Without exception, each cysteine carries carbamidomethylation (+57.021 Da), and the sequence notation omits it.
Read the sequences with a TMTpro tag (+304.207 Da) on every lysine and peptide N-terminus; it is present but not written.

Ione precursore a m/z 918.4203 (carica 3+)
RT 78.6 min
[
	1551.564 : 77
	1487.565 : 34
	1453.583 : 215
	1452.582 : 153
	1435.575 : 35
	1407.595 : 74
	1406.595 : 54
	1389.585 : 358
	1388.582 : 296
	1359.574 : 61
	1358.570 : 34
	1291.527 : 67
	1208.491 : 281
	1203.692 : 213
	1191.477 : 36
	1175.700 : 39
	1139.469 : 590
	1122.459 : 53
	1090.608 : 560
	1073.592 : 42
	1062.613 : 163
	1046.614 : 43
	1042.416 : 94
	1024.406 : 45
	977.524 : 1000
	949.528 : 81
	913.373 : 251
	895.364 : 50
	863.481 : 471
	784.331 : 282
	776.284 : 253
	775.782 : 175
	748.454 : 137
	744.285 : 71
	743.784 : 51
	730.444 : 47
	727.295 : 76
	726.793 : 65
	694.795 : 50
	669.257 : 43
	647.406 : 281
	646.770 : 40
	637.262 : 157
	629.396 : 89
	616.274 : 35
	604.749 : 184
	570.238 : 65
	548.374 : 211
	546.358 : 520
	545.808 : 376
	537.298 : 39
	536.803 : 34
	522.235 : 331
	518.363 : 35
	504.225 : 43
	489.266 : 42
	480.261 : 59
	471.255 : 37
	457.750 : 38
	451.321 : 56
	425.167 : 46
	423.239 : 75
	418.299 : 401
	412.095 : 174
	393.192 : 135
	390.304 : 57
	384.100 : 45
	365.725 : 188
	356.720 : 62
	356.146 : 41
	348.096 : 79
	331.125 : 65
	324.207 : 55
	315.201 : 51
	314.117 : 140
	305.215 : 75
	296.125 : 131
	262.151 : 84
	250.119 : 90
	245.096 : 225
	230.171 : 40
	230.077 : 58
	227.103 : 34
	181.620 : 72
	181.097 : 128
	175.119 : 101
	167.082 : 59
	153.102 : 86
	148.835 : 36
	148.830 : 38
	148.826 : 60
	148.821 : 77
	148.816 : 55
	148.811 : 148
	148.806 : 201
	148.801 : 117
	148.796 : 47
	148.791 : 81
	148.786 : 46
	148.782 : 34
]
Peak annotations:
m/z 175.119: y1
m/z 262.151: y2
m/z 393.192: y3
m/z 522.235: y4
m/z 637.262: y5
m/z 784.331: y6
m/z 913.373: y7
m/z 1042.416: y8
m/z 1139.469: y9
m/z 570.238: y9++
m/z 775.782: y12++
m/z 418.299: b1
m/z 546.358: b2
m/z 647.406: b3
m/z 748.454: b4
m/z 863.481: b5
m/z 977.524: b6
m/z 1090.608: b7
m/z 1203.692: b8
m/z 504.225: y4-H2O
m/z 895.364: y7-H2O
m/z 1024.406: y8-H2O
m/z 1208.491: y10-H3PO4
m/z 604.749: y10-H3PO4++
m/z 1452.582: y12-H3PO4
m/z 726.793: y12-H3PO4++
m/z 743.784: y12-CH4SO++
m/z 629.396: b3-H2O
m/z 730.444: b4-H2O
m/z 1073.592: b7-NH3
m/z 390.304: a1
m/z 518.363: a2
m/z 949.528: a6
m/z 1062.613: a7
m/z 1175.700: a8
m/z 227.103: PE internal
m/z 230.077: DN internal
m/z 245.096: PM[+15.9949] internal
m/z 331.125: TDN internal
m/z 356.146: PEE internal
m/z 412.095: PM[+15.9949]S[+79.9663] internal
m/z 305.215: tag ion
m/z 727.295: y12-H3PO4++ 13C
m/z 744.285: y12-CH4SO++ 13C
m/z 776.284: y12++ 13C
m/z 1453.583: y12-H3PO4 13C
Sequence: LQTTDNLLPM[+15.9949]S[+79.9663]PEEFDEMSR (0.99)
Modifications: oxidation on M10 and phosphorylation on S11; Theoretical neutral mass: 2752.2298 Da; Error: +3.4 ppm; Cleavages seen: 17 of 19; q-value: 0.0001; Source protein: Signal transducer and activator of transcription 1 (Stat1, P42225); Precursor neutral mass: 2752.239 Da

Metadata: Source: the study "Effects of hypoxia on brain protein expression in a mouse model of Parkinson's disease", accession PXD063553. The sample was taken from Mus musculus. Substantia nigra lysed in urea/SDS EPPS buffer, reduced, alkylated, SP3 cleanup, Lys-C/trypsin digestion, TMTpro labelling and pooling; Fe-NTA phosphopeptide enrichment, flow-through for total proteome with basic reversed-phase fractionation; Orbitrap Fusion Lumos/Eclipse LC-MS/MS. Experimental condition: strain: C57BL/6J; material: substantia nigra; extract: phosphopeptide enrichment (Fe-NTA); method: TMTpro multiplex, Orbitrap LC-MS/MS; mixed conditions: alpha-synuclein monomer or preformed fibril injection, normoxia (21% oxygen) or hypoxia (11% oxygen). Proteolysis was carried out with trypsin. Fragmentation by HCD.